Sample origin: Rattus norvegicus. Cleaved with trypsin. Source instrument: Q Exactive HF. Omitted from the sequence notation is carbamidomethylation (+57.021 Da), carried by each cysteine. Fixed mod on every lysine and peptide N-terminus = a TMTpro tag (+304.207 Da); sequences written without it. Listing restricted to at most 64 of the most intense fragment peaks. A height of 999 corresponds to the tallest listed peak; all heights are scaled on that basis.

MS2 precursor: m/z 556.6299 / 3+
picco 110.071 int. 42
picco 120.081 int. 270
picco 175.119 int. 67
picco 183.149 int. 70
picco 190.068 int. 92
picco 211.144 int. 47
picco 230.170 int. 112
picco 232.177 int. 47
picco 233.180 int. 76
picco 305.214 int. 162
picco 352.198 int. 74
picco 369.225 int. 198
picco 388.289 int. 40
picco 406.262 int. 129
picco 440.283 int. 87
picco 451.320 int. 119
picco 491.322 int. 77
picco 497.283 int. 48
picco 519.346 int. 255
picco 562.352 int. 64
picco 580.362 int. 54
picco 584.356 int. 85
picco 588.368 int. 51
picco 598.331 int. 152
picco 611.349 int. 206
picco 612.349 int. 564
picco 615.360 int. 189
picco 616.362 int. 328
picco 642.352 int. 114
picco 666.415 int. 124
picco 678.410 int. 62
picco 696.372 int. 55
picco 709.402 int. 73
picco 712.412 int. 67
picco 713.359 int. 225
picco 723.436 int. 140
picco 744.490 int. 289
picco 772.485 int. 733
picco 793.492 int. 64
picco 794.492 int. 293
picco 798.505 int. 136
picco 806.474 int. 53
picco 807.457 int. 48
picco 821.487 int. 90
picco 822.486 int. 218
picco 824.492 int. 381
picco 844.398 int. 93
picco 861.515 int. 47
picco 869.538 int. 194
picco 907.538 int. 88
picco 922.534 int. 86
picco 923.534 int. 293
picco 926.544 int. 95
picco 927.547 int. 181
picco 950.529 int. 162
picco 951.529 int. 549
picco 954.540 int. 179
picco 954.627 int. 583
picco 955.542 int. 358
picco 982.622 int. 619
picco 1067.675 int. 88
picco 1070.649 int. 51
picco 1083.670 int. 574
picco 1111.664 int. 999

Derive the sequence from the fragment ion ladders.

The precursor ion (m/z 556.6299, charge 3+) has a neutral mass of 1666.868 Da.

y series from the C-terminal end, starting value H2O + H+ (19.018):
y1 175.119: +156.101 = R
y3 369.225: +194.106 = a mass that would fit P + P
y4 497.283: +128.058 = Q
y5 598.331: +101.048 = T
y6 713.359: +115.028 = D
y7 844.398: +131.039 = M
The gap from the last y ion to the whole peptide (MH+) is 823.48, which corresponds to a gap, left open

Series: b; read from: N-terminus; start: a proton (1.007):
b1 406.262: +405.255 = T with the terminal +304.21
b2 519.346: +113.084 = L/I
b3 666.415: +147.069 = F
b4 723.436: +57.021 = G
b5 824.492: +101.056 = T

The steps fix TLFGTMDTQ<194.106>R, where a mass stands for residues that they leave open. L stands for leucine or isoleucine, which have the same mass.

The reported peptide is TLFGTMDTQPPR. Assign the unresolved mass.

194.106 = PP (calculated 194.106)
The peptide's calculated mass is 1666.867 Da.

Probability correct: 99%
Explained peaks:
- imm(F), 120.08
- y1, 175.12
- cleaved tag, 305.21
- y3-NH3, 352.20
- y3, 369.23
- b1, 406.26
- y4, 497.28
- b2, 519.35
- y5, 598.33
- b3, 666.42
- y6, 713.36
- b4, 723.44
- b5-H2O, 806.47
- b5, 824.49
- y7, 844.40